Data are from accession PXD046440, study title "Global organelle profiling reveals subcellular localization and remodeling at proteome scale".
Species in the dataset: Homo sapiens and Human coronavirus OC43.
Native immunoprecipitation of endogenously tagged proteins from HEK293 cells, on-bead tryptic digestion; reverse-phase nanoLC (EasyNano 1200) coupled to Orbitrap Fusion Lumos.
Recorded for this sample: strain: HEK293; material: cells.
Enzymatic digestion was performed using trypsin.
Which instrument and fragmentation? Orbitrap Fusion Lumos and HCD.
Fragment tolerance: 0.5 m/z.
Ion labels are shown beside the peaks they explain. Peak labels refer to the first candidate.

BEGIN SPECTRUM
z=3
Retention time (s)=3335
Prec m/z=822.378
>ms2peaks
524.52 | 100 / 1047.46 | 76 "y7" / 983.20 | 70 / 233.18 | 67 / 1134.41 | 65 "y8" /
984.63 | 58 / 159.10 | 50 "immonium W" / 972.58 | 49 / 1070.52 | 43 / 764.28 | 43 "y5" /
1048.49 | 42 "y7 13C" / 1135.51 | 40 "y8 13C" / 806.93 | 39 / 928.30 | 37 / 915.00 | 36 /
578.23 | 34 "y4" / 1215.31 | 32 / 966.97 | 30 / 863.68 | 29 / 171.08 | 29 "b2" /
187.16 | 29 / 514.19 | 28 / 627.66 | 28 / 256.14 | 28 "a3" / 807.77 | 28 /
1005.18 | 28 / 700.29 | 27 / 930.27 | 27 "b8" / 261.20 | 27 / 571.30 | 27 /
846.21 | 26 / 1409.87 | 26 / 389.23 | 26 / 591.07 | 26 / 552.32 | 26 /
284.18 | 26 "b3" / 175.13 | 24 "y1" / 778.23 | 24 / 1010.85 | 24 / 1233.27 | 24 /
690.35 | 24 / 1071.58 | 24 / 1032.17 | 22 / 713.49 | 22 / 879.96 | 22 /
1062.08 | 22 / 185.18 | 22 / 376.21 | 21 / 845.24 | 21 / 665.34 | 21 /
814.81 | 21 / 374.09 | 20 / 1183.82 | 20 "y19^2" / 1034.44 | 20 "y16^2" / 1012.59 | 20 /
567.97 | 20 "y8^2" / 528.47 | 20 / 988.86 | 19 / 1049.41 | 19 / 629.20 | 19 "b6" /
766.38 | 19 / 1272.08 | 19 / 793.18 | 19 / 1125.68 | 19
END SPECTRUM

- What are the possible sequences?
  - VAIDETWDSQSVSPWWQQM[Oxidation]R, almost certain

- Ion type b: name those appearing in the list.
  b2, b3, b6 and b8.

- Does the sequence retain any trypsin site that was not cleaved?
  None were missed.